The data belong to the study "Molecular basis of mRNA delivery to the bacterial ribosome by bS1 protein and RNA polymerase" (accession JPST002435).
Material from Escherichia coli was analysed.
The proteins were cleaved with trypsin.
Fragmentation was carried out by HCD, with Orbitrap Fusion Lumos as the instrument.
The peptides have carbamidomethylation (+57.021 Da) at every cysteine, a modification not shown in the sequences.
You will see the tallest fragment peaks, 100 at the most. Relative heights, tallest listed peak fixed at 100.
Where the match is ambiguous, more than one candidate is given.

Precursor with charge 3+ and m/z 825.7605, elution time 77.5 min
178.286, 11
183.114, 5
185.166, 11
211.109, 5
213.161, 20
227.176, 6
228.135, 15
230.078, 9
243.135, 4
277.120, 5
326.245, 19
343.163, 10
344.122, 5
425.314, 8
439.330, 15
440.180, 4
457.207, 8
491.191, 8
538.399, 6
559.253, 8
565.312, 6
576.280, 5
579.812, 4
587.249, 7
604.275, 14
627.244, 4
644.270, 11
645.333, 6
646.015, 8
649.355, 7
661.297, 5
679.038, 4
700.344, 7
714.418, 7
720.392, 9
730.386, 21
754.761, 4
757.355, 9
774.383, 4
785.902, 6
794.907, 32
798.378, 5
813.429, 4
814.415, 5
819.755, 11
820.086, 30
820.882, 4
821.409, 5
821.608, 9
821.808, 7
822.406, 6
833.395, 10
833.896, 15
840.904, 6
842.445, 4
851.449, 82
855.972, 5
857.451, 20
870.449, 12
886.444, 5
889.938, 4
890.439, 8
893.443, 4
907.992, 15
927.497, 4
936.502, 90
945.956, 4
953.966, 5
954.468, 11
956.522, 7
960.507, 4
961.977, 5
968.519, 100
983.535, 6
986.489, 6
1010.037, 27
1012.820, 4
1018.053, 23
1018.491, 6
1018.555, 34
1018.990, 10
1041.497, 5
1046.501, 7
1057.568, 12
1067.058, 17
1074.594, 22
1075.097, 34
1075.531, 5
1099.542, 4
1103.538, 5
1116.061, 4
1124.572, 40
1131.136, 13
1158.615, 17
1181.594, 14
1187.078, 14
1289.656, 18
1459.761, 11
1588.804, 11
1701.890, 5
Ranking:
1. INDNFGIIEGLMTTVHATTATQK, confident
PTMs: none; Molecular formula: C107H175N29O36S; Calculated mass: 2474.2475 Da; Bonds covered: 16 of 22; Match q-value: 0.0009; Observed mass: 2474.260 Da; Peptide ends: one end was not made by the enzyme; Residues whose order the peaks leave open: G10-L11, T18-K23
Fragment ions:
- 211.109: b2-NH3
- 227.176: int. II
- 228.135: b2
- 230.078: int. ND
- 243.135: int. IE
- 343.163: b3
- 344.122: int. NDN
- 440.180: b4-NH3
- 457.207: b4
- 491.191: int. NDNF
- 576.280: a5
- 579.812: y11 2+
- 587.249: b5-NH3
- 604.275: b5
- 644.270: b6-NH3
- 645.333: y12 2+
- 649.355: y6
- 661.297: b6
- 720.392: y7
- 730.386: y14 2+
- 757.355: b7-NH3
- 774.383: b7
- 785.902: y15-H2O 2+
- 794.907: y15 2+
- 819.755: p-H2O 3+
- 820.086: p-NH3 3+
- 842.445: y16-H2O 2+
- 851.449: y16 2+
- 857.451: y8
- 907.992: y17 2+
- 927.497: y18-H2O 2+
- 936.502: y18 2+
- 956.522: y9
- 1010.037: y19 2+
- 1057.568: y10
- 1067.058: y20 2+
- 1116.061: y21-NH3 2+
- 1124.572: y21 2+
- 1158.615: y11
- 1181.594: y22 2+
- 1289.656: y12
- 1459.761: y14
- 1588.804: y15
- 1701.890: y16